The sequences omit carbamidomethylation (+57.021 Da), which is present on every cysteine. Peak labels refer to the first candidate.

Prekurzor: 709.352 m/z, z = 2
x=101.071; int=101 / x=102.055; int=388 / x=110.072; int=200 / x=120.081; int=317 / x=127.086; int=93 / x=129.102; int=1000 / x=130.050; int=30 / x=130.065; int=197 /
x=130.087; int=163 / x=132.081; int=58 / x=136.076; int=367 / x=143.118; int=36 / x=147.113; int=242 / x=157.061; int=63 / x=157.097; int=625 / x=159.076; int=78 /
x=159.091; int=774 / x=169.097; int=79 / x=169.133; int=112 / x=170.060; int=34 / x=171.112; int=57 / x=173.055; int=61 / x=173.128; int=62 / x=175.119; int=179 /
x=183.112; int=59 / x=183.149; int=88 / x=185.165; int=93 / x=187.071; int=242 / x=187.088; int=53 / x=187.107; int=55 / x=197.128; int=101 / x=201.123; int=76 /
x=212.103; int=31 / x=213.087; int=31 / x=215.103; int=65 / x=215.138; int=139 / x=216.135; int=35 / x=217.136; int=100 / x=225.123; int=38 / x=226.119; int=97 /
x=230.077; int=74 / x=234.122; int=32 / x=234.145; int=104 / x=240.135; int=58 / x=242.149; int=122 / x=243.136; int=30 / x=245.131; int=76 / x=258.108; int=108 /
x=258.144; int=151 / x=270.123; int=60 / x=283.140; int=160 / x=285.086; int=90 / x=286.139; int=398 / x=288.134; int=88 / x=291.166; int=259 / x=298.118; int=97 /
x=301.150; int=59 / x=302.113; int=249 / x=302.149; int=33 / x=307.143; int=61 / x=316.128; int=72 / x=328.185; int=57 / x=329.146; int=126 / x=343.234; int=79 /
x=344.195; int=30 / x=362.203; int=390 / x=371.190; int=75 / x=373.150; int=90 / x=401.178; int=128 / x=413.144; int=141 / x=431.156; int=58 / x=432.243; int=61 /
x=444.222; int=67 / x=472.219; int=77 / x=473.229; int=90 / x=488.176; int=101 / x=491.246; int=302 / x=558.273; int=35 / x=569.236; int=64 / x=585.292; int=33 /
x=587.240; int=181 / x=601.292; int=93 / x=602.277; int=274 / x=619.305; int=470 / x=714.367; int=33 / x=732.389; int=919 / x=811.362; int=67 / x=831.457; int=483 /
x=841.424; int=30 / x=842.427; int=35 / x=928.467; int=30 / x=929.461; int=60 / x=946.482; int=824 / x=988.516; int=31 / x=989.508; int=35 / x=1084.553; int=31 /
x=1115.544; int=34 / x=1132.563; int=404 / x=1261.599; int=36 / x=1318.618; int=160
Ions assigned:
Q immonium 101.071
E immonium 102.055
a2 129.102
y1-NH3 130.087
y1 147.113
b2 157.097
internal-GE-CO 159.076
W immonium 159.091
internal-GE 187.071
internal-DV-CO 187.107
internal-DV 215.103
y2-H2O 216.135
y2 234.145
internal-IQ 242.149
internal-QE 258.108
a3 258.144
b3 286.139
internal-EW-CO 288.134
y3 291.166
internal-EW-H2O 298.118
y6-H2O++ 301.150
internal-WD 302.113
internal-EW 316.128
internal-DVI 328.185
internal-QEA 329.146
y4-H2O 344.195
y4 362.203
internal-IQE 371.190
internal-GEW 373.150
internal-EWD-H2O 413.144
internal-EWD 431.156
a4 444.222
b4 472.219
internal-GEWD 488.176
y5 491.246
y10-NH3++ 558.273
b5-H2O 569.236
b5 587.240
y6-H2O 601.292
y6-NH3 602.277
y6 619.305
y7 732.389
y8 831.457
y9-H2O 928.467
y9-NH3 929.461
y9 946.482
y10-NH3 1115.544
y10 1132.563
y11 1261.599
y12 1318.618
Top candidate: VGEWDVIQEAGSK (99%)
Modifications: none | Molecular formula: C62H96N16O22 | Protein match: ubiquitinyl hydrolase 1 (DPMN_125927, A0A9D4GZ72) | Protein positions: 413-425 | Neutral mass: 1416.689 Da

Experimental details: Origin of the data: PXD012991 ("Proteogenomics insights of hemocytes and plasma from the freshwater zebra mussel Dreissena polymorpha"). The sample originates from Dreissena polymorpha. Protease for the digest: trypsin. Acquired on Q Exactive.